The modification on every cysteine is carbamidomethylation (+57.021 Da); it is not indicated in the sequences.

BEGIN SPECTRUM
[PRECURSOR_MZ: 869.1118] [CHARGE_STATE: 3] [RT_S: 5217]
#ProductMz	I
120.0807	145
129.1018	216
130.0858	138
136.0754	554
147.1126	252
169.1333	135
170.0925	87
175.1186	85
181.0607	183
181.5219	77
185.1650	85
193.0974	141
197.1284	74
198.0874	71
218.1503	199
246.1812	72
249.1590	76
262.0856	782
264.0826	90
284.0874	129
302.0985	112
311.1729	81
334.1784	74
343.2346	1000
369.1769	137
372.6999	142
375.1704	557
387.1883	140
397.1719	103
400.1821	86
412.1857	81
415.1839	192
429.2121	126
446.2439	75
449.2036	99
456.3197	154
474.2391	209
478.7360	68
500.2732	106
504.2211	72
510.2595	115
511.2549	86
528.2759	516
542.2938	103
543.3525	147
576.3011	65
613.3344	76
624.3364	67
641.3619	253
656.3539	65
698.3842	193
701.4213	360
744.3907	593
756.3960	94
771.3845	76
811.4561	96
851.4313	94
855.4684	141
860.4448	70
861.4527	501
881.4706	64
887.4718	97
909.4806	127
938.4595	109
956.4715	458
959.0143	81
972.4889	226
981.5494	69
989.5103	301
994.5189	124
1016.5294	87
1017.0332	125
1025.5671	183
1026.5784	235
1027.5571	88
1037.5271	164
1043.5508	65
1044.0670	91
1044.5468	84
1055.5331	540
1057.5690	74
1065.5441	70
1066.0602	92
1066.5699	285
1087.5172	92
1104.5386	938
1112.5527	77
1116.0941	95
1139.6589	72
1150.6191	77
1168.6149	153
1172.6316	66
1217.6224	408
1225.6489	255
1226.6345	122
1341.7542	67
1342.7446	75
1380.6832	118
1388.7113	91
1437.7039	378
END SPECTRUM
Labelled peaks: 147.1126: y1, 246.1812: y2, 343.2346: y3, 456.3197: y4, 543.3525: y5, 701.4213: y7, 861.4527: y8, 989.5103: y9, 1104.5386: y10, 1217.6224: y11, 1380.6832: y12, 1437.7039: y13, 302.0985: b3, 415.1839: b4, 656.3539: b6, 771.3845: b7, 956.4715: b9, 478.7360: b9 2+, 1055.5331: b10, 1168.6149: b11, 1225.6489: b12, 613.3344: b12 2+, 1388.7113: b13, 129.1018: y1-H2O, 130.0858: y1-NH3, 972.4889: y9-NH3, 1087.5172: y10-NH3, 284.0874: b3-H2O, 397.1719: b4-H2O, 510.2595: b5-H2O, 938.4595: b9-H2O, 1037.5271: b10-H2O, 1150.6191: b11-H2O, 576.3011: b11-NH3 2+, 387.1883: a4, 169.1333: internal PV-CO, 197.1284: internal PV, 334.1784: internal IGY, 400.1821: internal DGQV, 429.2121: internal KDGQ, 449.2036: internal GYLD, 136.0754: imm Y
Assignment: EGDIIKDGQVIGYLDQCGTSLPVK
ID confidence: very high
Alternative assignments: none close
Modifications: only the fixed ones
Precursor error: +1.2 ppm
Bond coverage: 18 of 23
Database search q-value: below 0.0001
Precursor neutral mass: 2604.314 Da
Residues whose order the peaks leave open: E1-D3, I5-K6, G8-Q9, G18-T19

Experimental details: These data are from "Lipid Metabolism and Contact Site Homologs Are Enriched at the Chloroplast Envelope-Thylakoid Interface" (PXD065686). The sample was obtained from Lathyrus oleraceus. Conditions of this sample: material: chloroplast membrane fraction; extract: sucrose gradient membrane fraction, in-gel tryptic digest. Cleaved with trypsin. Acquisition instrument: Orbitrap Eclipse.